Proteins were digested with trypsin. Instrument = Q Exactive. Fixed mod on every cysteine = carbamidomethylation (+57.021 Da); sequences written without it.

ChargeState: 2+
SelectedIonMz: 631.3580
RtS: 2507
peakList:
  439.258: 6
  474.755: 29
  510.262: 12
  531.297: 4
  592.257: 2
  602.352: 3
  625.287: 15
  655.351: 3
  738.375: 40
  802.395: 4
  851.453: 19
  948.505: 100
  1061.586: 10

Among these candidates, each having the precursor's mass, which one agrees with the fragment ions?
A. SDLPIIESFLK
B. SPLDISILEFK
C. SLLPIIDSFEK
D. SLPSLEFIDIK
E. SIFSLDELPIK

C
A count of matched b and y ions gives 0 for A, 0 for B, 8 for C, 3 for D and 2 for E.

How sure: confident
Identified fragments: 948.505 = y8+ | 738.375 = y6+ | 474.755 = y8++ | 851.453 = y7+ | 625.287 = y5+ | 510.262 = y4+ | 1061.586 = y9+ | 439.258 = internal-PIID | 531.297 = y9++